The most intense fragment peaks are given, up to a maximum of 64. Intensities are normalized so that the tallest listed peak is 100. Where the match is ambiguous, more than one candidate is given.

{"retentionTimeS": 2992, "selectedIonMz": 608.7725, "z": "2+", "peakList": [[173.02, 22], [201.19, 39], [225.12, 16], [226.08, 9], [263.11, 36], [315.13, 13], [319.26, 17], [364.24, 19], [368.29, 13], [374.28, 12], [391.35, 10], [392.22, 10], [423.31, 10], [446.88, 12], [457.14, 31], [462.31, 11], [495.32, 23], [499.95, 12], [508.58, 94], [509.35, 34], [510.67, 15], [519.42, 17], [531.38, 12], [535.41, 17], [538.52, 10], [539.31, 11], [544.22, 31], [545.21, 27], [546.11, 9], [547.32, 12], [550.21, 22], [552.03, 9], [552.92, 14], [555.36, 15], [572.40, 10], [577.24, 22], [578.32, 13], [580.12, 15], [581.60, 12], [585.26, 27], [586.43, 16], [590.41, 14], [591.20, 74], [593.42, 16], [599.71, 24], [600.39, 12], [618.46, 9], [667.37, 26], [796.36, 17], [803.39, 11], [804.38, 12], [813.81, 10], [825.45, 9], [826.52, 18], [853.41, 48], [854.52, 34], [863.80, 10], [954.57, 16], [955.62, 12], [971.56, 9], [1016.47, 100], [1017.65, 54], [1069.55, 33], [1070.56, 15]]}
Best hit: SIYGEKFEDE (confident)
PTMs: none | Formula: C54H77N11O21 | Calculated mass: 1215.5295 Da | Precursor mass error: +0.7 ppm | Explained intensity: 45% | Precursor neutral mass: 1215.530 Da | Residues whose order the peaks leave open: S1-I2
Annotated peaks: 263.11 y2 | 392.22 y3 | 539.31 y4 | 667.37 y5 | 796.36 y6 | 853.41 y7 | 1016.47 y8 | 508.58 y8++ | 201.19 b2 | 364.24 b3 | 550.21 b5 | 825.45 b7 | 954.57 b8 | 1069.55 b9 | 599.71 precursor-H2O++ | 854.52 y7 M+1 | 955.62 b8 M+1 | 1017.65 y8 M+1 | 1070.56 b9 M+1

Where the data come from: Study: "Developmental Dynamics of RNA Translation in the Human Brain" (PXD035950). Taxonomy: Homo sapiens. Experimental condition: material: cerebral cortex; time: prenatal. Digested with trypsin. The mass spectrometer used was LTQ Orbitrap Velos, with CID as the fragmentation method. MS2 resolution: low (0.5 m/z tolerance).